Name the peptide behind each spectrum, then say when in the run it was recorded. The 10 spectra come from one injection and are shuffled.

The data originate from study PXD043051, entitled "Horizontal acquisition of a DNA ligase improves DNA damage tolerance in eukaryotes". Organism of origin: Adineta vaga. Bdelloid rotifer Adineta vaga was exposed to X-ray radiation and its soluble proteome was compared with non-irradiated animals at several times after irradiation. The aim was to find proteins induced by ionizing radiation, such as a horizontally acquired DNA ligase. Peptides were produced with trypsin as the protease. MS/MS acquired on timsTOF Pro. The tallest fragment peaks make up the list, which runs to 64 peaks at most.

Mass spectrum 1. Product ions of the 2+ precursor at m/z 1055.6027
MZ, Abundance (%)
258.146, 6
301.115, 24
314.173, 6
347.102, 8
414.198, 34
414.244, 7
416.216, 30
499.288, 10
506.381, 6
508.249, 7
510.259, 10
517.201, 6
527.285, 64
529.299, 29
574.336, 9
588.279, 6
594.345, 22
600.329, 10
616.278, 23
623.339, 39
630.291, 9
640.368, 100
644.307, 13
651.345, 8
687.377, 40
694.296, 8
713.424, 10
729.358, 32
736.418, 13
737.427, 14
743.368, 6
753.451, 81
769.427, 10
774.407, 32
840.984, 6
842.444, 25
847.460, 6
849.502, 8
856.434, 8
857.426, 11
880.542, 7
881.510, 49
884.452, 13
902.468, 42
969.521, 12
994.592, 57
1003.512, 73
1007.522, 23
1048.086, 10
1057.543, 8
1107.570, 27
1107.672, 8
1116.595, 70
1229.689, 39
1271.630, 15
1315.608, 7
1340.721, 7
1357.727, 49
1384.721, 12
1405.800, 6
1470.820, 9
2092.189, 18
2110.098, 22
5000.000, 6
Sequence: NDALLLLQILTQSNANIQK (99%)
Peak labels:
| m/z | ion |
|---|---|
| 640.368 | b6 |
| 753.451 | b7 |
| 1003.512 | y9 |
| 1116.595 | y10 |
| 527.285 | b5 |
| 994.592 | b9 |
| 1357.727 | y12 |
| 881.510 | b8 |
| 902.468 | y8 |
| 687.377 | y6 |
| 623.339 | b6-NH3 |
| 1229.689 | y11 |
| 414.198 | b4 |
| 774.407 | y7 |
| 301.115 | b3 |
| 736.418 | b7-NH3 |
| 884.452 | y8-H2O |
| 499.288 | a5 |
| 510.259 | b5-NH3 |
| 1470.820 | y13 |
| 1107.672 | b10 |
| 1340.721 | y12-NH3 |
| 258.146 | y2-NH3 |
| 1405.800 | b13-H2O |
RT (min): 96.0

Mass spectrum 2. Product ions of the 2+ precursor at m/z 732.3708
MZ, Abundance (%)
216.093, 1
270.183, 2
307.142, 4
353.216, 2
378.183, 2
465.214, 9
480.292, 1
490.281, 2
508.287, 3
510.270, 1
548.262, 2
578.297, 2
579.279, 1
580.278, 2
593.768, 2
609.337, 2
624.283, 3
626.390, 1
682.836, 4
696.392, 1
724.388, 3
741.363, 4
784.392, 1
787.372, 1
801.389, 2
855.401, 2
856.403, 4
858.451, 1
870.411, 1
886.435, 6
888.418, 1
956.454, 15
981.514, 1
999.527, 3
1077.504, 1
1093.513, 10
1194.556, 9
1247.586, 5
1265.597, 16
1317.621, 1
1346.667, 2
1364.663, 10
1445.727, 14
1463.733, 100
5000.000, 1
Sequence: VVATHTNYISAC(+57.02)K (99%)
Peak labels:
| m/z | ion |
|---|---|
| 1463.733 | p |
| 1265.597 | y11 |
| 956.454 | y8 |
| 1093.513 | y9 |
| 1364.663 | y12 |
| 1194.556 | y10 |
| 465.214 | y4 |
| 886.435 | b8 |
| 1247.586 | y11-H2O |
| 307.142 | y2 |
| 682.836 | y12++ |
| 741.363 | y6 |
| 508.287 | b5 |
| 999.527 | b9 |
| 353.216 | b4-H2O |
| 855.401 | y7 |
| 578.297 | y5 |
| 609.337 | b6 |
| 1346.667 | y12-H2O |
| 270.183 | b3 |
| 490.281 | b5-H2O |
| 378.183 | y3 |
| 480.292 | a5 |
| 858.451 | a8 |
| 981.514 | b9-H2O |
| 1317.621 | b12 |
RT (min): 17.1

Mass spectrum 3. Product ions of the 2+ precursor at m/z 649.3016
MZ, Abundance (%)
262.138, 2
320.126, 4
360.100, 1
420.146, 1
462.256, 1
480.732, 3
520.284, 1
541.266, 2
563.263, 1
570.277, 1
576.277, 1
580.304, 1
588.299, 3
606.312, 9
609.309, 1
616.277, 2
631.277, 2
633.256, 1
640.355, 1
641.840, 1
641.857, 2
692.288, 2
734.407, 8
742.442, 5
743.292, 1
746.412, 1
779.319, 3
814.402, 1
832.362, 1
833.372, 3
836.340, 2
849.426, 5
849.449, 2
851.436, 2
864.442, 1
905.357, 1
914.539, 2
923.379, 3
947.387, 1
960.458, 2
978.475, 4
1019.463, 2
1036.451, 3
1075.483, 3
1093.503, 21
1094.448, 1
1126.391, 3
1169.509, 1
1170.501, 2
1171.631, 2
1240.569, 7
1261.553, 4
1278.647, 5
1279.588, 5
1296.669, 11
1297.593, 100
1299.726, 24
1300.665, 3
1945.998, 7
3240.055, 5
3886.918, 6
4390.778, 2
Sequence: GFDEDKSGSIDK (99%)
Peak labels:
| m/z | ion |
|---|---|
| 1297.593 | p |
| 1093.503 | y10 |
| 606.312 | y6 |
| 734.407 | y7 |
| 1240.569 | y11 |
| 849.426 | y8 |
| 978.475 | y9 |
| 320.126 | b3 |
| 779.319 | b7 |
| 1075.483 | y10-H2O |
| 923.379 | b9 |
| 1036.451 | b10 |
| 480.732 | y9-H2O++ |
| 588.299 | y6-H2O |
| 692.288 | b6 |
| 836.340 | b8 |
| 960.458 | y9-H2O |
| 262.138 | y2 |
| 462.256 | y4 |
| 905.357 | b9-H2O |
RT (min): 14.1

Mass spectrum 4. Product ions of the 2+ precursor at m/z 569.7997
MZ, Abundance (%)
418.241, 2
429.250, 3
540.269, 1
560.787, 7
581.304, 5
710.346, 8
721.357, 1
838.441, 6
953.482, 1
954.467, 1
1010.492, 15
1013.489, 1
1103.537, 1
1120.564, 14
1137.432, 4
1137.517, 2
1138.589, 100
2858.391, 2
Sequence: KGDKEYGVSR (99%)
Peak labels:
| m/z | ion |
|---|---|
| 1138.589 | p |
| 1010.492 | y9 |
| 710.346 | y6 |
| 560.787 | p-H2O++ |
| 838.441 | y7 |
| 581.304 | y5 |
| 429.250 | b4 |
| 418.241 | y4 |
| 721.357 | b6 |
| 953.482 | y8 |
| 540.269 | b5-H2O |
RT (min): 1.2

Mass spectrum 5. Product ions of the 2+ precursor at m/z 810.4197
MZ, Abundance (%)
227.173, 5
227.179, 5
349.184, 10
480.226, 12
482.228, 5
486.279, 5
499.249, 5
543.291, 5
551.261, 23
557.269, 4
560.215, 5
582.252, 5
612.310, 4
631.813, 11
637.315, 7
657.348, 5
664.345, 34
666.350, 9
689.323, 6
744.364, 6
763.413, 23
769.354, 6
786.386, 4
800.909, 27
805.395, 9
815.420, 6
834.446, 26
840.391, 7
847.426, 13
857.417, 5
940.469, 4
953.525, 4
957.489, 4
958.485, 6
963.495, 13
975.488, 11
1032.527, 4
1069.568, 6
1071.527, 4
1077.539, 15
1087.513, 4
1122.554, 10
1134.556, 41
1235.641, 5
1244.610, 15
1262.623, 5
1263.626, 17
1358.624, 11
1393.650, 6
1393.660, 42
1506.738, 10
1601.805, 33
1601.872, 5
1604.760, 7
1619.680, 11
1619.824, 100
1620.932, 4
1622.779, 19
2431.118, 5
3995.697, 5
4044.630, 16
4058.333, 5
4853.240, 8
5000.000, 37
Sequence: ILMQGNEAVLAMSSR (99%)
Peak labels:
| m/z | ion |
|---|---|
| 1619.824 | p |
| 1393.660 | y13 |
| 1134.556 | y11 |
| 664.345 | y6 |
| 834.446 | y8 |
| 763.413 | y7 |
| 551.261 | y5 |
| 1244.610 | y12-H2O |
| 1077.539 | y10 |
| 963.495 | y9 |
| 480.226 | y4 |
| 631.813 | y12++ |
| 349.184 | y3 |
| 1506.738 | y14 |
| 840.391 | b8-NH3 |
| 769.354 | b7-NH3 |
| 1069.568 | b10 |
| 857.417 | b8 |
| 1262.623 | y12 |
| 657.348 | b6 |
| 227.173 | b2 |
| 543.291 | b5 |
| 486.279 | b4 |
| 786.386 | b7 |
RT (min): 56.7

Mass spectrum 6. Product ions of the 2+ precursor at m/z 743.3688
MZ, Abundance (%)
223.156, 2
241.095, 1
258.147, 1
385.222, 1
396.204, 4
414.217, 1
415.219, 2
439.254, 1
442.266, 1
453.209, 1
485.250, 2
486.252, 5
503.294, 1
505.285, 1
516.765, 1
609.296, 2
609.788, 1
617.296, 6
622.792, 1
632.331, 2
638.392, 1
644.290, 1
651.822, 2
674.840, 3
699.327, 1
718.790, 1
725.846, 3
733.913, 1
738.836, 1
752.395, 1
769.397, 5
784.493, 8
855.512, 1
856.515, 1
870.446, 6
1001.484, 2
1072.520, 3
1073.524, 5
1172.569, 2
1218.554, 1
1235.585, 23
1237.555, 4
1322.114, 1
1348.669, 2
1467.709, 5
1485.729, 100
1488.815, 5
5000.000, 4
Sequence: HIYAMTHELSQR (99%)
Peak labels:
| m/z | ion |
|---|---|
| 1485.729 | p |
| 1235.585 | y10 |
| 870.446 | y7 |
| 769.397 | y6 |
| 396.204 | b3-H2O |
| 1072.520 | y9 |
| 674.840 | y11++ |
| 223.156 | a2 |
| 1001.484 | y8 |
| 609.296 | y10-H2O++ |
| 1348.669 | y11 |
| 485.250 | b4 |
| 632.331 | y5 |
| 414.217 | b3 |
| 699.327 | b6-H2O |
| 503.294 | y4 |
| 1218.554 | y10-NH3 |
| 609.788 | y10-NH3++ |
RT (min): 22.1

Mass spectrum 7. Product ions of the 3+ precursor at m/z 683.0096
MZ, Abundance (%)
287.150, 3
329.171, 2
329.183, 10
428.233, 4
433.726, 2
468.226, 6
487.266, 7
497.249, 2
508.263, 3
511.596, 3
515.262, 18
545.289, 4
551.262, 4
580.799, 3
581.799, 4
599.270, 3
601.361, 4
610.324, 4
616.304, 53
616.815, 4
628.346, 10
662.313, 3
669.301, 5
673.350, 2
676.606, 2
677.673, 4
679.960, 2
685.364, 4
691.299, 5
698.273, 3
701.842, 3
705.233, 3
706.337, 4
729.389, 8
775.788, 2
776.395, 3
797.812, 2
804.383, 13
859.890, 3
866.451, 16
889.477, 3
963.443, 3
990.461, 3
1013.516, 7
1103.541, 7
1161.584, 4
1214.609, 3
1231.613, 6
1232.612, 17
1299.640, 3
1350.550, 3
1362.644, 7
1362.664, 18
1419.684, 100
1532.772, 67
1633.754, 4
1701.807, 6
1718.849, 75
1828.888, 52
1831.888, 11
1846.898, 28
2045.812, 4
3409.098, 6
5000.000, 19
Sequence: SLQWLGMAFFHIPETNR (99%)
Peak labels:
| m/z | ion |
|---|---|
| 1419.684 | y12 |
| 1718.849 | y14 |
| 1532.772 | y13 |
| 616.304 | y5 |
| 1828.888 | y15-H2O |
| 1846.898 | y15 |
| 1362.664 | y11 |
| 515.262 | b4 |
| 866.451 | y7 |
| 329.183 | b3 |
| 628.346 | b5 |
| 729.389 | y6 |
| 1013.516 | y8 |
| 487.266 | a4 |
| 1231.613 | y10 |
| 1701.807 | y14-NH3 |
| 545.289 | internal FFHI |
| 685.364 | b6 |
| 428.233 | internal LQW |
| 1214.609 | y10-NH3 |
| 580.799 | y9++ |
| 433.726 | y7++ |
| 497.249 | b4-H2O |
RT (min): 89.8

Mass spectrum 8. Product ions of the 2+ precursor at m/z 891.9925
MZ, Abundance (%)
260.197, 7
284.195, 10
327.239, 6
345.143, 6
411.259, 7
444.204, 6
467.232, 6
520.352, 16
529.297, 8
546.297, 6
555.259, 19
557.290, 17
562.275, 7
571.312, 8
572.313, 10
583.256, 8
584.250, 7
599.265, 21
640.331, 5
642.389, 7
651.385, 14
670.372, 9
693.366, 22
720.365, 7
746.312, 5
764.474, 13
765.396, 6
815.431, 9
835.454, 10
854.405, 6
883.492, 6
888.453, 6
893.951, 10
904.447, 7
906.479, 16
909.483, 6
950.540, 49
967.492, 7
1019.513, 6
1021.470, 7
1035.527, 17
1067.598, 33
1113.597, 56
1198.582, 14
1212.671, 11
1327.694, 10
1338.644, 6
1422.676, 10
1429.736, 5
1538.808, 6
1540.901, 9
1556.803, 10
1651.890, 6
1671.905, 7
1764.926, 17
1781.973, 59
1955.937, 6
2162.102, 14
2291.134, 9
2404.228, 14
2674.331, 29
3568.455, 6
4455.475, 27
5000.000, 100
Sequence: ILGATDVYGELMFLIK (99%)
Peak labels:
| m/z | ion |
|---|---|
| 1113.597 | y9 |
| 950.540 | y8 |
| 520.352 | y4 |
| 651.385 | y5 |
| 764.474 | y6 |
| 1212.671 | y10 |
| 284.195 | b3 |
| 1327.694 | y11 |
| 1556.803 | y14 |
| 835.454 | y15++ |
| 815.431 | b8-H2O |
| 670.372 | b7 |
| 571.312 | b6 |
| 260.197 | y2 |
| 1019.513 | b10 |
| 883.492 | p-NH3++ |
| 1538.808 | y14-H2O |
| 1651.890 | y15-H2O |
| 345.143 | internal GATD |
RT (min): 97.5

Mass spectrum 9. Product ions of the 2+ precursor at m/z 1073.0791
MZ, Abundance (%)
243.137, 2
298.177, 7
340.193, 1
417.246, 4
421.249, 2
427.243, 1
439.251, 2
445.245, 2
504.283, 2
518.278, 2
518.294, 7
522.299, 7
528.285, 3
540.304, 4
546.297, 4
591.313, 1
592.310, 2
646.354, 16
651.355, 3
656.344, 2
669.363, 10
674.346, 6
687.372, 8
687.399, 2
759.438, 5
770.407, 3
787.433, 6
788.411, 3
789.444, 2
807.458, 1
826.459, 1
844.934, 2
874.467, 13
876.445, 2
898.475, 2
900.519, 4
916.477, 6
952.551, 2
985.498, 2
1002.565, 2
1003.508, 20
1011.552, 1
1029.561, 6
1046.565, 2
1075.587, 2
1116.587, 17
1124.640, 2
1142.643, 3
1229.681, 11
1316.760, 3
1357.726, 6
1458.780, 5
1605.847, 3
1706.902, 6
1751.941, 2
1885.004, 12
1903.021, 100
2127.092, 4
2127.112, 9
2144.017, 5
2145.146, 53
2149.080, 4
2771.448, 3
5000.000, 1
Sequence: EIPVTFTQLLEDIQTIER (99%)
Peak labels:
| m/z | ion |
|---|---|
| 1903.021 | y16 |
| 2145.146 | p |
| 1003.508 | y8 |
| 1116.587 | y9 |
| 646.354 | y5 |
| 874.467 | y7 |
| 1885.004 | y16-H2O |
| 1229.681 | y10 |
| 669.363 | b6-H2O |
| 687.372 | b6 |
| 522.299 | b5-H2O |
| 298.177 | internal PVT |
| 518.294 | y4 |
| 1029.561 | b9 |
| 1706.902 | y14 |
| 1357.726 | y11 |
| 916.477 | b8 |
| 759.438 | y6 |
| 1458.780 | y12 |
| 546.297 | internal PVTFT |
| 540.304 | b5 |
| 417.246 | y3 |
| 770.407 | b7-H2O |
| 788.411 | b7 |
| 1142.643 | b10 |
| 1605.847 | y13 |
| 898.475 | b8-H2O |
| 445.245 | internal PVTF |
| 985.498 | y8-H2O |
| 421.249 | b4-H2O |
| 439.251 | b4 |
| 243.137 | b2 |
| 1124.640 | b10-H2O |
| 340.193 | b3 |
| 1011.552 | b9-H2O |
RT (min): 99.3

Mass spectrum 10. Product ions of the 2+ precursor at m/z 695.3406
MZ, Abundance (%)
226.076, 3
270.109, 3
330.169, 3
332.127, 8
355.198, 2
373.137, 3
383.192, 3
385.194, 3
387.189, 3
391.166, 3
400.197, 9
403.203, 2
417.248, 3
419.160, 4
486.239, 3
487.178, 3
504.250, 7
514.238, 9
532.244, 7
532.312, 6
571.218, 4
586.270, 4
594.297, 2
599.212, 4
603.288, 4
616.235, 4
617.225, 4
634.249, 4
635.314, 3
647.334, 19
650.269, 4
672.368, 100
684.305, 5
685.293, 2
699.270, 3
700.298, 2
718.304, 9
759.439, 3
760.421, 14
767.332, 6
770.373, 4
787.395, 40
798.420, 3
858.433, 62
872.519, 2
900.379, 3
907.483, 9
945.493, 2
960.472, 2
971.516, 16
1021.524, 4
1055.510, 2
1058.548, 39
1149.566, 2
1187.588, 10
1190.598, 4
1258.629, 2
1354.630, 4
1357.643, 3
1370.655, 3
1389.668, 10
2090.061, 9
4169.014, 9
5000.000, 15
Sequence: MAESLADPSAEIR (99%)
Peak labels:
| m/z | ion |
|---|---|
| 672.368 | y6 |
| 858.433 | y8 |
| 787.395 | y7 |
| 1058.548 | y10 |
| 971.516 | y9 |
| 1389.668 | p |
| 1187.588 | y11 |
| 718.304 | b7 |
| 514.238 | b5-H2O |
| 332.127 | b3 |
| 504.250 | a5 |
| 532.244 | b5 |
| 419.160 | b4 |
| 770.373 | y7-NH3 |
| 387.189 | internal SLAD |
| 385.194 | y7-H2O++ |
| 391.166 | a4 |
| 417.248 | y3 |
| 330.169 | internal ESL |
| 1258.629 | y12 |
| 700.298 | b7-H2O |
| 594.297 | y11++ |
RT (min): 43.8